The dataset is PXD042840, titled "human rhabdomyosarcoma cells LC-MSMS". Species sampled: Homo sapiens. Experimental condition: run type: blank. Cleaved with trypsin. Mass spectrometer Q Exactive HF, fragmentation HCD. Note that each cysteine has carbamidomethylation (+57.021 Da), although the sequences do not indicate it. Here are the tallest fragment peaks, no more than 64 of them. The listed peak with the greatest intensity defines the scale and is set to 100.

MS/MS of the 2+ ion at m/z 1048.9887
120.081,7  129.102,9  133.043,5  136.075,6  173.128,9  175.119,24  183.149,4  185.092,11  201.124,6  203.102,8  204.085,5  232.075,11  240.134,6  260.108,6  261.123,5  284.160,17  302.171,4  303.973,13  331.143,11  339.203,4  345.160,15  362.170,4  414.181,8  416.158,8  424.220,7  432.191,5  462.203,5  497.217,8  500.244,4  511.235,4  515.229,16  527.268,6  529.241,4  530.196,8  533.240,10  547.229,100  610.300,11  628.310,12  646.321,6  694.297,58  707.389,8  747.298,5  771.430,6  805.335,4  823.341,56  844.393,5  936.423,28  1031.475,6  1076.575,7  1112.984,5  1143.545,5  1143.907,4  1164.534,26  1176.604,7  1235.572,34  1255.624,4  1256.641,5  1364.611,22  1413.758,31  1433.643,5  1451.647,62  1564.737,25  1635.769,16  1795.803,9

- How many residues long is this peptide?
  Its length is 18 residues.

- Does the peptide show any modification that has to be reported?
  The answer is no.

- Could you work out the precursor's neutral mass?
  First m/z − 1.00728, then × 2: 2095.963 Da.

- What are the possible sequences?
  #1 TTVCALSEADLIEFPCDR: 99%

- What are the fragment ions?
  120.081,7[immonium F]  129.102,9[?]  133.043,5[immonium C(cam)]  136.075,6[?]  173.128,9[internal TV-CO]  175.119,24[y1]  183.149,4[?]  185.092,11[b2-H2O]  201.124,6[internal TV]  203.102,8[b2]  204.085,5[?]  232.075,11[internal CA]  240.134,6[?]  260.108,6[internal VC]  261.123,5[?]  284.160,17[b3-H2O]  302.171,4[b3]  303.973,13[?]  331.143,11[internal VCA]  339.203,4[?]  345.160,15[internal CAL]  362.170,4[?]  414.181,8[?]  416.158,8[?]  424.220,7[?]  432.191,5[internal TVCA]  462.203,5[b4]  497.217,8[?]  500.244,4[?]  511.235,4[?]  515.229,16[b5-H2O]  527.268,6[?]  529.241,4[?]  530.196,8[?]  533.240,10[b5]  547.229,100[y4]  610.300,11[?]  628.310,12[b6-H2O]  646.321,6[b6]  694.297,58[y5]  707.389,8[?]  747.298,5[?]  771.430,6[?]  805.335,4[y6-H2O]  823.341,56[y6]  844.393,5[b8-H2O]  936.423,28[y7]  1031.475,6[?]  1076.575,7[?]  1112.984,5[?]  1143.545,5[b11-H2O]  1143.907,4[?]  1164.534,26[y9]  1176.604,7[?]  1235.572,34[y10]  1255.624,4[?]  1256.641,5[?]  1364.611,22[y11]  1413.758,31[?]  1433.643,5[y12-H2O]  1451.647,62[y12]  1564.737,25[y13]  1635.769,16[y14]  1795.803,9[y15]

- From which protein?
  TLR4 interactor with leucine rich repeats (TRIL, Q7L0X0), residues 769 to 786.

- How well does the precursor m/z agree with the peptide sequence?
  Theory gives m/z 1048.9850; the error is then +3.5 ppm.